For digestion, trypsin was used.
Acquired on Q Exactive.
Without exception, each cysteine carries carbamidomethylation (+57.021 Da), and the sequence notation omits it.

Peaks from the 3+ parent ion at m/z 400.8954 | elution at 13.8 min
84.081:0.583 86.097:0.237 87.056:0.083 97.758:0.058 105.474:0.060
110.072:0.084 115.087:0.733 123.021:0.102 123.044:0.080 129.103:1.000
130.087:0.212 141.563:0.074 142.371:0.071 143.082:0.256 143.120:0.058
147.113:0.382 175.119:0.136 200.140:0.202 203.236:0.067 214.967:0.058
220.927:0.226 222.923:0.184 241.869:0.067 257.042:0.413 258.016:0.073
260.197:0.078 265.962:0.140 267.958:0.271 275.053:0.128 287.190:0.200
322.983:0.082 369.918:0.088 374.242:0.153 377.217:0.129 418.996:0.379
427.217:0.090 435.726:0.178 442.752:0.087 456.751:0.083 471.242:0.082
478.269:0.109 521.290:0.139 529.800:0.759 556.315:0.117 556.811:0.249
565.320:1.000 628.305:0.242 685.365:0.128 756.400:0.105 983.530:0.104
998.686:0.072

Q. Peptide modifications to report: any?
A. Nope.

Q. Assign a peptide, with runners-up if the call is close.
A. AAAREEAKNIK
Reliability: firm

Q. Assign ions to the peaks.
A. y1-H2O (129.10), y10++ (565.32), y9++ (529.80), a2 (115.09), Imm-K-NH3 (84.08), y1 (147.11), b2 (143.08), y10-NH3++ (556.81), b6 (628.31), Imm-L/I (86.10), y1-NH3 (130.09), int AK (200.14), y5++ (287.19), y3 (374.24), y9-NH3++ (521.29), y10+++ (377.22), y10-H2O++ (556.32), Imm-N (87.06), b9++ (471.24), y2 (260.20)